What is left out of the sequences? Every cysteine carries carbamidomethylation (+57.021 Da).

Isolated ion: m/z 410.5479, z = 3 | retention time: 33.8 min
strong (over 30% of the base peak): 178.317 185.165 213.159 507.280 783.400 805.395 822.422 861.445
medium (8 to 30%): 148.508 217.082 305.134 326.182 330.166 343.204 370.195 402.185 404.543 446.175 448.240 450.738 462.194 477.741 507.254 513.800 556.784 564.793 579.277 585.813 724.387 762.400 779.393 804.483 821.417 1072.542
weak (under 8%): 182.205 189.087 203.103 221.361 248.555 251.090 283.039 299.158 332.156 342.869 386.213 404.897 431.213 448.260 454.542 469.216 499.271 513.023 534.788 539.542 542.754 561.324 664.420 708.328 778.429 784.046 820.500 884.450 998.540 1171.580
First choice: TDLTLYHNPR (prob. 99%)
PTMs: none
Monoisotopic mass: 1228.6200 Da
Mass error: +1.5 ppm
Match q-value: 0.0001
Measured neutral mass: 1228.622 Da
Peak labels: 386.213 [y3 +NPR], 450.738 [y7++], 507.280 [y8++ +L], 564.793 [y9++ +D], 370.195 [z3 +NPR], 507.254 [z4 +H], 783.400 [z6 +LY], 884.450 [z7 +T], 499.271 [z8++ +L], 556.784 [z9++ +D], 217.082 [b2 +TD], 330.166 [b3 +L], 431.213 [b4 +T], 448.240 [c4], 561.324 [c5 +L], 724.387 [c6 +Y], 861.445 [c7 +H], 1072.542 [c9 +NP], 998.540 [z8+H], 189.087 [a2], 404.543 [precursor-H2O+++]

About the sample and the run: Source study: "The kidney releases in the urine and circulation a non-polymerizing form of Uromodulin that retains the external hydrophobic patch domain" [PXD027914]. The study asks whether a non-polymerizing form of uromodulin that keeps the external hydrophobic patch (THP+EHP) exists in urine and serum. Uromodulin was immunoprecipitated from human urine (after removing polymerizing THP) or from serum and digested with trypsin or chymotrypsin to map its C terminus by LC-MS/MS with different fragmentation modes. Sample details: organism: Homo sapiens; method: Orbitrap Fusion Lumos, trypsin digest, EThcD. Protease: trypsin. For these spectra the fragmentation method was EThcD.